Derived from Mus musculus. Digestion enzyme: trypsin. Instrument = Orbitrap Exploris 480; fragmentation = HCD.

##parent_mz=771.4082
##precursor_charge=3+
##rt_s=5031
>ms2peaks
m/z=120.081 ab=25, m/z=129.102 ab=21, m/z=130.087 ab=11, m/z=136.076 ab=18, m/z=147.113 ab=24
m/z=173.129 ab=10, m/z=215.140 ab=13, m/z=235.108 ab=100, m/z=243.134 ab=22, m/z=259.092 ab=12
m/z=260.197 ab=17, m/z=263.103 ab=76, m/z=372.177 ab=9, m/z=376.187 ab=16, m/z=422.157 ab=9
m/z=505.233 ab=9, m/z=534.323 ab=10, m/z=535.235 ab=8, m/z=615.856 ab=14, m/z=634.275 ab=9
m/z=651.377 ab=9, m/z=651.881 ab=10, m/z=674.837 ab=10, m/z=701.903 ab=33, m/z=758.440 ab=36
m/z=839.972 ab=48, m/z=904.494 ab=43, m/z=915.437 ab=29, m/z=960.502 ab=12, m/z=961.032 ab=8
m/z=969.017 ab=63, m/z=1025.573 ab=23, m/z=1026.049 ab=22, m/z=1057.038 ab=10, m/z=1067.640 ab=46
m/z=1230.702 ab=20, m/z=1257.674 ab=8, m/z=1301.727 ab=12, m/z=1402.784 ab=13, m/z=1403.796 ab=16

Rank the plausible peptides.
DFIEEYITAYPNRPMVLLK (near certain)

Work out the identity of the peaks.
235.108 [a2]; 263.103 [b2]; 969.017 [y16(2+)]; 839.972 [y14(2+)]; 1067.640 [y9]; 904.494 [y15(2+)]; 758.440 [y13(2+)]; 701.903 [y12(2+)]; 120.081 [imm F]; 147.113 [y1]; 243.134 [internal IE]; 129.102 [y1-H2O]; 1230.702 [y10]; 136.076 [imm Y]; 260.197 [y2]; 376.187 [b3]; 1403.796 [y12 13C]; 615.856 [y10(2+)]; 215.140 [internal IT]; 1402.784 [y12]; 1301.727 [y11]; 259.092 [internal EE]; 960.502 [y16-NH3(2+)]; 130.087 [y1-NH3]; 651.881 [y11(2+) 13C]; 534.323 [y9(2+)]; 651.377 [y11(2+)]; 634.275 [b5]; 422.157 [internal EEY]; 505.233 [b4]; 372.177 [internal IEE]

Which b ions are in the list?
b2, b3, b4 and b5.